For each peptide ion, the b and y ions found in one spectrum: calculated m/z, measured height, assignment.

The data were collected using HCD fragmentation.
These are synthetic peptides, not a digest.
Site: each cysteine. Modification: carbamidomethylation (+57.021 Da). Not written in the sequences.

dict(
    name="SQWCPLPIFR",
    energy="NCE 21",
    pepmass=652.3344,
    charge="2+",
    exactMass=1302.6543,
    masses=[742.461,544.789,902.492,216.098,1088.571,562.208,402.177,532.324,772.345,322.187,175.119,451.749,982.482,608.818,645.408,1129.550],
    heights=[100,63,44,42,39,36,25,23,12,5,3,3,3,2,2,2],
    annotation=["y6","y8 2+","y7","b2","y8","b4","b3","y4","b6","y2","y1","y7 2+","b8","y9 2+","y5","b9"]
)

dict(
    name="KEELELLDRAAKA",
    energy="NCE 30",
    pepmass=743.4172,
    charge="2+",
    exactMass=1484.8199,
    masses=[698.893,744.436,218.150,634.846,1268.684,516.325,857.520,631.352,986.563,629.314,742.398,970.509,500.271,599.327,289.187,855.482,1197.647],
    heights=[100,48,40,40,39,37,37,29,29,23,13,13,12,12,8,8,8],
    annotation=["b12 2+","y7","y2","b11 2+","b11","y5","y8","y6","y9","b5","b6","b8","b4","b10 2+","y3","b7","b10"]
)

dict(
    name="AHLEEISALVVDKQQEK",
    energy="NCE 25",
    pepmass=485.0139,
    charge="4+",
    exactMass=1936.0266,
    masses=[622.846,580.273,579.330,487.269,543.811,437.735,693.357,874.463,415.566,679.388,451.230,775.394,390.698,322.187,622.670,851.426,147.113,209.103,388.201,660.367,780.389,362.877,973.531,964.510],
    heights=[100,57,36,30,30,16,16,9,8,7,6,6,5,4,4,4,3,3,3,3,3,2,2,1],
    annotation=["y11 2+","b5","y10 2+","y8 2+","y9 2+","y7 2+","b6","y7","y11 3+","y12 2+","b4","y6","b7 2+","b3","y16 3+","b8","y1","b2","y6 2+","y5","b7","y9 3+","y8","b9"]
)